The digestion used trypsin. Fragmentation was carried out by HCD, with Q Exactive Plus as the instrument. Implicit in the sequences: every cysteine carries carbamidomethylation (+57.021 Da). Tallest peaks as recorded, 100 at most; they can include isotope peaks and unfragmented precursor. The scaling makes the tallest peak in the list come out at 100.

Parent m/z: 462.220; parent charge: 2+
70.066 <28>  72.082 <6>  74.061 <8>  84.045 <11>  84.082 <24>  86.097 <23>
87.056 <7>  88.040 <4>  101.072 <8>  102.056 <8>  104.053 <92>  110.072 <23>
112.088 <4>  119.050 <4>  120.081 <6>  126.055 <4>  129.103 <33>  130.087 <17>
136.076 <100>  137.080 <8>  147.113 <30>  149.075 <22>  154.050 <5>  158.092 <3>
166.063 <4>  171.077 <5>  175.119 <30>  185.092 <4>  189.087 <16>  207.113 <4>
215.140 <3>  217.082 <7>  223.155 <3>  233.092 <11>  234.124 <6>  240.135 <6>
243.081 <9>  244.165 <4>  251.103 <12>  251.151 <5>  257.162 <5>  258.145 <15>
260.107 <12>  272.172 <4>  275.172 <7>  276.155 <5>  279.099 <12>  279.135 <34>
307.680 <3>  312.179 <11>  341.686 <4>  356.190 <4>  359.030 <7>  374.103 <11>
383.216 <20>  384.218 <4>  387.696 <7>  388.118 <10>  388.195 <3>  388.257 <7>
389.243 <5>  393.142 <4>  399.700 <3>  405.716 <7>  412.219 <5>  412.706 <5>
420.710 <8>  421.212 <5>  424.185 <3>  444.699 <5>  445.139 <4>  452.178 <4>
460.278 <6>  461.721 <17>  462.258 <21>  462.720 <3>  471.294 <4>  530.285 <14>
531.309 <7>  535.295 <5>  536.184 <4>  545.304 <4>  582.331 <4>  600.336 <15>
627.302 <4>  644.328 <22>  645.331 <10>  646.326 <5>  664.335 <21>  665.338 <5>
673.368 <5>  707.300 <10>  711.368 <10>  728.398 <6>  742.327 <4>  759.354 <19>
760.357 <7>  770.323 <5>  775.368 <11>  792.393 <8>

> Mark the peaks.
147.113: y1, 275.172: y2, 388.257: y3, 535.295: y4, 664.335: y5, 792.393: y6, 260.107: b2, 536.184: b4, 129.103: y1-H2O, 130.087: y1-NH3, 257.162: y2-H2O, 258.145: y2-NH3, 471.294: y4-CH4SO, 600.336: y5-CH4SO, 646.326: y5-H2O, 728.398: y6-CH4SO, 775.368: y6-NH3, 387.696: y6-H2O++, 243.081: b2-NH3, 84.045: E-H2O immonium, 84.082: K-NH3 immonium, 86.097: L/I immonium, 101.072: Q immonium, 102.056: E immonium, 104.053: M immonium, 388.195: y6-H2O++ isotope, 665.338: y5 isotope

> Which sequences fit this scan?
MQEM(ox)LQK
Confidence in the match: 0.99